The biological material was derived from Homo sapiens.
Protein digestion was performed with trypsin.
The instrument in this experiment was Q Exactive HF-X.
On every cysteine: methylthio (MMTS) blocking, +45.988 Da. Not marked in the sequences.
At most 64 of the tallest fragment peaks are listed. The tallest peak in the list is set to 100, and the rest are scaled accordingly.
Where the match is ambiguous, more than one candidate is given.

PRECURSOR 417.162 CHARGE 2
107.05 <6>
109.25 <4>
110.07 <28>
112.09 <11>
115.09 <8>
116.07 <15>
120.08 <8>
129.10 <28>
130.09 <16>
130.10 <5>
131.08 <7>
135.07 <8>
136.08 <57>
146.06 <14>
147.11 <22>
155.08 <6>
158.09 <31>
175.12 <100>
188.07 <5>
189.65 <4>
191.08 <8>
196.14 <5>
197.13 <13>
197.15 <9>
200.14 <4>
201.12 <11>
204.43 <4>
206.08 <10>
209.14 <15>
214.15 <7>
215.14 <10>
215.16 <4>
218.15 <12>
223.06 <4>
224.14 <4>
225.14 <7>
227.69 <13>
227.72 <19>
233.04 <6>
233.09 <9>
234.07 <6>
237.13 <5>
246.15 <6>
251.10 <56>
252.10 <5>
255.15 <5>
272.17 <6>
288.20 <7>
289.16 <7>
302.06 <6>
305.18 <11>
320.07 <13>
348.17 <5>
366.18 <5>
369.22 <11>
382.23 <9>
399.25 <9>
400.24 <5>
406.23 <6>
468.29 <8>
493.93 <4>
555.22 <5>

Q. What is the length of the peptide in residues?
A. 7 residues in total.

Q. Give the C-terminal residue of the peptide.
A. K (lysine).

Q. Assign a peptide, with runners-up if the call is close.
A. DYCTSAK, very high, 99%

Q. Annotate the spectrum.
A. 136.08 -> immonium Y, 251.10 -> a2, 129.10 -> y1-H2O, 147.11 -> y1, 130.09 -> y1-NH3, 218.15 -> y2, 201.12 -> y2-NH3, 305.18 -> y3, 406.23 -> y4, 555.22 -> y5, 200.14 -> y2-H2O